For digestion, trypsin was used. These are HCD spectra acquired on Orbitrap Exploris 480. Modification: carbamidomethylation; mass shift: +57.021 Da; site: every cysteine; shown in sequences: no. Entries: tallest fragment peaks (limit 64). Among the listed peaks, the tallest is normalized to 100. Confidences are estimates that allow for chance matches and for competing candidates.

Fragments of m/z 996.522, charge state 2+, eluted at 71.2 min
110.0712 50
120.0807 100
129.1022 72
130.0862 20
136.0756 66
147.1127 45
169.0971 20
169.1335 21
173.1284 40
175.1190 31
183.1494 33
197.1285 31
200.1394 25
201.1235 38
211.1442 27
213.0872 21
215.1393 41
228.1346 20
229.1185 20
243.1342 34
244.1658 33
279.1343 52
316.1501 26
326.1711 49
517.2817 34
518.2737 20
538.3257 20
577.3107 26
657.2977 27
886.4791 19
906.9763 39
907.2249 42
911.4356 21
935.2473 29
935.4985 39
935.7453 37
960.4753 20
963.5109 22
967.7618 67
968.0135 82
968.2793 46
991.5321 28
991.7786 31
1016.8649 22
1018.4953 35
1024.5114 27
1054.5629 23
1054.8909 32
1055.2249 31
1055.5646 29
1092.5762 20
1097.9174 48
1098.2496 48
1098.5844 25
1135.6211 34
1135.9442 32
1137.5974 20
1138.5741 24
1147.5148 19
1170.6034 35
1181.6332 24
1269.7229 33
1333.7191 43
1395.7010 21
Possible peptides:
1. ELTVDTPVIITAM(+15.99)TWTGK, 0.90
Molecular formula: C89H146N20O29S
Precursor neutral mass: 1991.029 Da
Order taken from the database: E1-L2, T3-T6, P7-V8, T11-G17
Fragment matches:
- y1-H2O, 129.1022
- b3-H2O, 326.1711
- y1, 147.1127
- y12, 1333.7191
- a2, 215.1393
- b2, 243.1342
- y12-CH4SO, 1269.7229
- y9, 1024.5114
- y8, 911.4356
- y10, 1137.5974
- y1-NH3, 130.0862